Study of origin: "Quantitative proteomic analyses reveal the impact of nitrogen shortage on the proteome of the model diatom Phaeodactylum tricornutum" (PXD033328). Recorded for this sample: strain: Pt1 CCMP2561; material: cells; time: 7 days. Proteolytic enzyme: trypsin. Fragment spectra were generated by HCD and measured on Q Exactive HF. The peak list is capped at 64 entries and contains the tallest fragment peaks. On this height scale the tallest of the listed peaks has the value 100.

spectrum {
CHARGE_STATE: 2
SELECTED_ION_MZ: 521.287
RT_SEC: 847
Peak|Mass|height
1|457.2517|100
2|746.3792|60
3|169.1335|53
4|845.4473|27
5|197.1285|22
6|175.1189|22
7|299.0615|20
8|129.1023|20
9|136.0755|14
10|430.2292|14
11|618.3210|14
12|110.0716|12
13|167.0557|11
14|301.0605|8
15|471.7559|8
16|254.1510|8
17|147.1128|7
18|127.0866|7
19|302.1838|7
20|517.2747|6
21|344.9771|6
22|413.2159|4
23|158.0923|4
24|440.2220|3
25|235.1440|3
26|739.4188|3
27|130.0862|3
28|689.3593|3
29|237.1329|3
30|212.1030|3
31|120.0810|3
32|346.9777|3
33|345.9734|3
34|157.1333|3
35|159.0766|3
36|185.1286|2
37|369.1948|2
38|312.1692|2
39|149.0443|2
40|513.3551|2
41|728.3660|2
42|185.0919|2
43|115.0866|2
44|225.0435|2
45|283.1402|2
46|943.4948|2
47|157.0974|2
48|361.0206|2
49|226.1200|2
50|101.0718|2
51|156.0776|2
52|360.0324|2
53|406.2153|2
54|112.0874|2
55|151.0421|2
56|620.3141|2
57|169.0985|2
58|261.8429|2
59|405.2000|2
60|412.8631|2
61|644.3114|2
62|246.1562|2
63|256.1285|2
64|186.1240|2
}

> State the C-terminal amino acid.
Arginine (R)

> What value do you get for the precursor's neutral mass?
Applying (m/z − 1.00728) × 2 yields 1040.559 Da.

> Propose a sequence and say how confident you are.
VPVGATSPASR, probability 0.99

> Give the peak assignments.
112.0874 (immonium R-NH3), 129.1023 (int(VG-CO)), 157.0974 (int(VG)), 158.0923 (y1-NH3), 159.0766 (int(AS)), 169.0985 (int(PA)), 169.1335 (a2), 175.1189 (y1), 185.0919 (int(SP)), 197.1285 (b2), 254.1510 (int(PVG)), 256.1285 (int(SPA)), 413.2159 (y4-NH3), 471.7559 (y10²⁺), 517.2747 (y5), 618.3210 (y6), 689.3593 (y7), 728.3660 (y8-H2O), 746.3792 (y8), 845.4473 (y9)

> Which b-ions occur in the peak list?
b2.